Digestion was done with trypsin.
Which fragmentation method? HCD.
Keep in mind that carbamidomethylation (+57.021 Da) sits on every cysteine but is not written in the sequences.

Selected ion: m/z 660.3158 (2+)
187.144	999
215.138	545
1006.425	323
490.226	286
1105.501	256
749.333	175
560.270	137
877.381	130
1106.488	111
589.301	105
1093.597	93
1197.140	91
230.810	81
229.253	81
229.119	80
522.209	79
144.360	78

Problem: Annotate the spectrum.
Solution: 490.226 = y4 | 589.301 = y5 | 749.333 = y6 | 877.381 = y7 | 1006.425 = y8 | 1105.501 = y9 | 215.138 = b2 | 187.144 = a2 | 229.119 = int VE | 1106.488 = y9 M+1

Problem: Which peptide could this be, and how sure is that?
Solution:
- TLVEQCVNNDK | confident